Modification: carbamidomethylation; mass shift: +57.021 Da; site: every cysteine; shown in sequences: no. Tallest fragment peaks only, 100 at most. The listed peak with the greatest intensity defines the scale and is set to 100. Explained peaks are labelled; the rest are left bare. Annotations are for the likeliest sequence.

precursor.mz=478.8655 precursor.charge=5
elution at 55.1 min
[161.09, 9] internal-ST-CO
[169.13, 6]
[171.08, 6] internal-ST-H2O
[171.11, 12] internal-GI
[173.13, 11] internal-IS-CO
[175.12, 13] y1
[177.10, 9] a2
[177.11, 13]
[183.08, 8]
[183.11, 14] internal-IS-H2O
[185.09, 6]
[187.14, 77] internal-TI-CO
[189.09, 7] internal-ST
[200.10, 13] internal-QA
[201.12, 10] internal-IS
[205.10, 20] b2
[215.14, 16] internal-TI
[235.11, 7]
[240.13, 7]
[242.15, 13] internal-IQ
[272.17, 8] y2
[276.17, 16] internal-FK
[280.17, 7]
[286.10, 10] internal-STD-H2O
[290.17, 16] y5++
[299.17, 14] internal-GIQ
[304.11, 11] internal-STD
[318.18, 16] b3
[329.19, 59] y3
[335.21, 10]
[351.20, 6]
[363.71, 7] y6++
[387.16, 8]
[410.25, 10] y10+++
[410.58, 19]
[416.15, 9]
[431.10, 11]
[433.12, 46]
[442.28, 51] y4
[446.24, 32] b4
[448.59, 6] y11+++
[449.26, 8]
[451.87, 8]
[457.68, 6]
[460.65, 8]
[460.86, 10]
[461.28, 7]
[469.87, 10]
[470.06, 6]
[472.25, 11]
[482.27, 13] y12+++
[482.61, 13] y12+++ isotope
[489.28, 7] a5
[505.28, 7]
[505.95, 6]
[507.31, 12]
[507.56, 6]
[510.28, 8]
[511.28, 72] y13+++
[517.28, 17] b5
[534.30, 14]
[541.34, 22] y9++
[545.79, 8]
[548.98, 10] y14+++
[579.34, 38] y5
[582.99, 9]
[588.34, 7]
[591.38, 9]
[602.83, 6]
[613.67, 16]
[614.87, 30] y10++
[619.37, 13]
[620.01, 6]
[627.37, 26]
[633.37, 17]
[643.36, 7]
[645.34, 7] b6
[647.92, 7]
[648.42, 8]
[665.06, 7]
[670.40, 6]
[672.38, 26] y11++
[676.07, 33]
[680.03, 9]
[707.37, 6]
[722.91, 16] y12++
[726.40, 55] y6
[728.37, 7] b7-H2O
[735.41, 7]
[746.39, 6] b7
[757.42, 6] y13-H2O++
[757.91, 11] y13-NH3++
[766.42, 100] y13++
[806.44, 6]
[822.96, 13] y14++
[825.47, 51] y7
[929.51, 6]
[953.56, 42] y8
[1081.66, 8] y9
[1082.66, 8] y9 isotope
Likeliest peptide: FGIQAQTISTDFKKVFHIGPR
Estimated confidence: very strong, 99%
Mods: none; Calculated mass: 2389.2906 Da; From protein: Proteasome subunit beta type-3 (Prosbeta3, Q9XYN7); Protein positions: 28-48; Neutral mass: 2389.291 Da

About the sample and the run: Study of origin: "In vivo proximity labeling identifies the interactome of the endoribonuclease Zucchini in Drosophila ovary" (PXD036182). Sample species: Drosophila melanogaster. The digest was prepared with trypsin. Peptides were fragmented with HCD and the spectra were recorded on Orbitrap Eclipse.